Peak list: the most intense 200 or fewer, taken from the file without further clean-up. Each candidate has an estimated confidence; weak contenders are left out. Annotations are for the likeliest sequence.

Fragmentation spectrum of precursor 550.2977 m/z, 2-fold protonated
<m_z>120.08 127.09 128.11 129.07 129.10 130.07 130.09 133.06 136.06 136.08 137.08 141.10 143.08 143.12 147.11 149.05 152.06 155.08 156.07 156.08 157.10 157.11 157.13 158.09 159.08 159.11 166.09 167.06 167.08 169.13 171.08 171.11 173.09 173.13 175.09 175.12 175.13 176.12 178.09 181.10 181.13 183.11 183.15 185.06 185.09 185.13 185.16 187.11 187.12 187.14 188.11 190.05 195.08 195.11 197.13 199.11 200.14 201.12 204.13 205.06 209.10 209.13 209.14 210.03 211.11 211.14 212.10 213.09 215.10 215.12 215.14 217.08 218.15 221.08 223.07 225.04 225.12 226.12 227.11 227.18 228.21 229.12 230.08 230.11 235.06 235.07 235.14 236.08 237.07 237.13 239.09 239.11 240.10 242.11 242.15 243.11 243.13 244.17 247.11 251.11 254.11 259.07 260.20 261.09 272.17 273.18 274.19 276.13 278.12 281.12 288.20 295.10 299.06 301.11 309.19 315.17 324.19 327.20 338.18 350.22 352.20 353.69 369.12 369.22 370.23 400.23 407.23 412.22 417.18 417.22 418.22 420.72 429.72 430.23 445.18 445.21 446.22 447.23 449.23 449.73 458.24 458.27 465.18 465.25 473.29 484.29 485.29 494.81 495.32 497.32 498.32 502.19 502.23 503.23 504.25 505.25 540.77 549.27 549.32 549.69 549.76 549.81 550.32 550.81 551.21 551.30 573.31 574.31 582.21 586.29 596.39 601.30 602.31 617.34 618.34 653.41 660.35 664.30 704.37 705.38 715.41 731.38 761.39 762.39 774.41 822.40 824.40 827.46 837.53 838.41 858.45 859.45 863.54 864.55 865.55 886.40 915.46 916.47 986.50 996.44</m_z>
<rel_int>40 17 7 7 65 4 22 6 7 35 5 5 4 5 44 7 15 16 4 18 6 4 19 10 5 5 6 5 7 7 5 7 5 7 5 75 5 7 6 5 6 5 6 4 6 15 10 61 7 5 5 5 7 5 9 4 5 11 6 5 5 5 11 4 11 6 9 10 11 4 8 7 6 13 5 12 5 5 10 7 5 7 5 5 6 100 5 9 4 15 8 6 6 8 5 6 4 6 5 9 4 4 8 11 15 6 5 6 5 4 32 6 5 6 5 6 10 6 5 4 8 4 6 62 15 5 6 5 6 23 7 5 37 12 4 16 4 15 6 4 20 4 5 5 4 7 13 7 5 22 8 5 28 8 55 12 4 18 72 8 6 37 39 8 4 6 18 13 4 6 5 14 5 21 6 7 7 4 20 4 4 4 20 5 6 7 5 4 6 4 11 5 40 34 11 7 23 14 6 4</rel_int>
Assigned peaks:
y1-H2O	157.11
a2	157.13
y1-NH3	158.09
y1	175.12
y1+i	176.12
b2	185.13
GPG internal	212.10
y2-NH3	215.12
AGP internal	226.12
PGS internal	242.11
b3	242.15
GSLG internal	315.17
PGSLG internal	412.22
y10-H2O^2	420.72
y10^2	429.72
y10^2+i	430.23
y5	447.23
y11-H2O^2	449.23
y11-H2O^2+i	449.73
y11^2	458.24
b6-H2O	465.25
y6	504.25
y6+i	505.25
y7	617.34
y7+i	618.34
y8	704.37
y8+i	705.38
y9	761.39
y9+i	762.39
y10	858.45
y10+i	859.45
y11	915.46
y11+i	916.47
y12	986.50
Ranked matches: {"LAGPGSLGGASGR": 0.99}
Modified residues: none; Monoisotopic mass: 1098.5782 Da; Mass error: +2.4 ppm; From protein: Cyclin-G-associated kinase (GAK, O14976); Observed mass: 1098.581 Da; Termini: one end was not made by the enzyme; Residues the ladder does not order: G9-G12

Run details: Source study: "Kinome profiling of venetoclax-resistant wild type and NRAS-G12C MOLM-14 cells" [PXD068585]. The sample is from Homo sapiens. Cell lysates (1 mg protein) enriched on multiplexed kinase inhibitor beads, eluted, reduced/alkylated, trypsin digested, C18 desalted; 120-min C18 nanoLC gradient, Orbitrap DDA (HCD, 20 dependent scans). The sample: strain: MOLM-14; material: cells; genotype: NRAS G12C; extract: multiplexed kinase inhibitor bead enrichment. The proteins had been digested by trypsin. Instrument = Q Exactive HF; fragmentation = HCD.